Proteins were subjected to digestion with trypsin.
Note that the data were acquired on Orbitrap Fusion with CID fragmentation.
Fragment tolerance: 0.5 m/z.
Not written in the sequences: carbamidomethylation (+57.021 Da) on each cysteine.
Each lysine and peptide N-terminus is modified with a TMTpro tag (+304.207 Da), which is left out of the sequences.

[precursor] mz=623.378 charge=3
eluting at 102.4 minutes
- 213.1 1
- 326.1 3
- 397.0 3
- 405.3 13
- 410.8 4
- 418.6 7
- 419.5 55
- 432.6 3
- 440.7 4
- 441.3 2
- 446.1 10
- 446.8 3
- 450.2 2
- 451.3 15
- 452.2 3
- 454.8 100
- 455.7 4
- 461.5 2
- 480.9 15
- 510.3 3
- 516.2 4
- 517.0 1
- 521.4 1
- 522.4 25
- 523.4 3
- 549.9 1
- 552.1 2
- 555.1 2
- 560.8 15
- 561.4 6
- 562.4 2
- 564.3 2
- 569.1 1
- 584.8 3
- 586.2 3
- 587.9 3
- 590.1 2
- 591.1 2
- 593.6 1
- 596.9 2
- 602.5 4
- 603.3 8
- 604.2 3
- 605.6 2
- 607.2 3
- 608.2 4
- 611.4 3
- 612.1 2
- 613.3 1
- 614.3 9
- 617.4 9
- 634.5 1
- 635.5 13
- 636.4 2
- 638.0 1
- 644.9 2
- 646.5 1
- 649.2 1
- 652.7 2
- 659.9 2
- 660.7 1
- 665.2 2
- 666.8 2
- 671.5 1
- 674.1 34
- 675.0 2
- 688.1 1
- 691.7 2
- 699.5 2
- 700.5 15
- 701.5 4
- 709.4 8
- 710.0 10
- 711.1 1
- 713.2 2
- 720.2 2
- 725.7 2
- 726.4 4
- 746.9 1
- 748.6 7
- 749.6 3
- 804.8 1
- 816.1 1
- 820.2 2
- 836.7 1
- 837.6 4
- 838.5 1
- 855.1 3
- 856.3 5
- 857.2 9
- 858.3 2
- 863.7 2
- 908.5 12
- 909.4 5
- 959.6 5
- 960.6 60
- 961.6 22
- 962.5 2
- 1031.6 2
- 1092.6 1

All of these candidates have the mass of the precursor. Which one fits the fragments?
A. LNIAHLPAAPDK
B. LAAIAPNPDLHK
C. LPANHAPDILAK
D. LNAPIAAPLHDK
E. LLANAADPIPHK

(C)
b and y ions matched: 6 for A, 8 for B, 23 for C, 8 for D and 6 for E.

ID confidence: 99%
Fragment assignments:
419.5	b5++
446.1	b6-H2O++ or y10-H2O+++
451.3	y1
452.2	y1 iso1
454.8	b6++
480.9	y6++
522.4	y2
523.4	y2 iso1
560.8	b8++
635.5	y3
636.4	y3 iso1
674.1	b10++
700.5	b4
701.5	b4 iso1
709.4	b11++
748.6	y4
749.6	y4 iso1
837.6	b5
838.5	b5 iso1
863.7	y5
908.5	b6
909.4	b6 iso1
960.6	y6
961.6	y6 iso1
1031.6	y7